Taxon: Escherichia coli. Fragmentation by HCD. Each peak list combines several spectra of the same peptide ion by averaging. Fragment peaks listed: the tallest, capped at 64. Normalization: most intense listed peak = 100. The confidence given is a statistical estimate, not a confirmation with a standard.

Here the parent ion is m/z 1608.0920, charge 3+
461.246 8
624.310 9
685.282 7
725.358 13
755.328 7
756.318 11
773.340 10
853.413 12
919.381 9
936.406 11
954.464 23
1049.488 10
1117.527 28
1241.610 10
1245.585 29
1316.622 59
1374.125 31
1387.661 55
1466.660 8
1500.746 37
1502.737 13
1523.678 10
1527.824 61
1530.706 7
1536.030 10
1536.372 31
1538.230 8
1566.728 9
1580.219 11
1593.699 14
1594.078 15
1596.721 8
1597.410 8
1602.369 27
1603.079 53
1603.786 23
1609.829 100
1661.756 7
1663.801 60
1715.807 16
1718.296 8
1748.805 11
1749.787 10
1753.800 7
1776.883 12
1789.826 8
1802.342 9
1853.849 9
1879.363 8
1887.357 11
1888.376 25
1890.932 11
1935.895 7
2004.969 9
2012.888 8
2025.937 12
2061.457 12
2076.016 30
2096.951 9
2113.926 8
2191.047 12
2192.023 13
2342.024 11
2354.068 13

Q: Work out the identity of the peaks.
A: 1663.80 y14 | 1316.62 y11 | 1387.66 y12 | 1500.75 y13 | 1374.13 b26++ | 2076.02 y18 | 1245.59 y10 | 1117.53 y9 | 954.46 y8 | 1715.81 y30++ | 2354.07 y20 | 725.36 y6 | 2192.02 y19 13C | 2191.05 y19 | 1776.88 y15 | 853.41 y7 | 756.32 b8-NH3 | 936.41 b9 | 1887.36 y34++ | 1748.81 b17 | 1580.22 b30++ | 1890.93 y16 | 1049.49 b10 | 773.34 b8 | 1523.68 b29++ | 1241.61 y21++ | 1749.79 b17 13C | 919.38 b9-NH3 | 624.31 y5 | 2004.97 y17 | 2012.89 b19 | 1466.66 b28++ | 1718.30 b32++ | 2113.93 b20 | 461.25 y4 | 1530.71 b15-H2O | 755.33 b8-H2O | 1753.80 b33++ | 1661.76 b31++ | 685.28 b7-NH3

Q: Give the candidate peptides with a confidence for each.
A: TDAQNTAAYIGNGDRAETYTGGLKYDANNIYLAAQYTQTYNATR
Assignment confidence: very strong, 99%
Could also be: n/a

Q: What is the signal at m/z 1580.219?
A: At m/z 1580.219 the ion is b30++, which denotes the first 30 residues (TDAQNTAAYIGNGDRAETYTGGLKYDANNI), charge 2+.

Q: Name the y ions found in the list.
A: y4, y5, y6, y7, y8, y9, y10, y11, y12, y13, y14, y15, y16, y17, y18, y19, y20, y21, y30 and y34.

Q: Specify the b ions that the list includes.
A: b8, b9, b10, b17, b19, b20, b26, b28, b29, b30, b31, b32 and b33.